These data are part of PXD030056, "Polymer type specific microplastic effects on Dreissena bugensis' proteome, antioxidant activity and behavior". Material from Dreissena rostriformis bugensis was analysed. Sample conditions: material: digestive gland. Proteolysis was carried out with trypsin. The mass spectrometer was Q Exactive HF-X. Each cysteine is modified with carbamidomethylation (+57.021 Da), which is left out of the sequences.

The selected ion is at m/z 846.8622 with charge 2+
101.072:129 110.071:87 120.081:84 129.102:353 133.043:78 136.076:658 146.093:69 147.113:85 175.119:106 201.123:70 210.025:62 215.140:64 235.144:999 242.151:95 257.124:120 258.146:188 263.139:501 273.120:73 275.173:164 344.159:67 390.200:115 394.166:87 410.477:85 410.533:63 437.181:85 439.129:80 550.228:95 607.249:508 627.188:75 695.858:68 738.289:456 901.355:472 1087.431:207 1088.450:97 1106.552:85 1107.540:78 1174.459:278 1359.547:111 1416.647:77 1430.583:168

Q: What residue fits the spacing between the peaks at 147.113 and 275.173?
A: A gap of 128.060 fits glutamine (Q), residue mass 128.059.

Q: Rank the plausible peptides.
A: YVAGQSWYMGCDQK
Match confidence: confident
Next best: none

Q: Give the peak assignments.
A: 101.07 immonium Q, 129.10 y1-H2O, 133.04 immonium C(cam), 136.08 immonium Y, 147.11 y1, 235.14 a2, 257.12 int. AGQ, 258.15 y2-NH3, 263.14 b2, 273.12 int. GQS, 275.17 y2, 344.16 int. AGQS, 390.20 y3, 437.18 int. SWY, 550.23 y4, 607.25 y5, 738.29 y6, 901.36 y7, 1087.43 y8, 1174.46 y9, 1359.55 y11, 1430.58 y12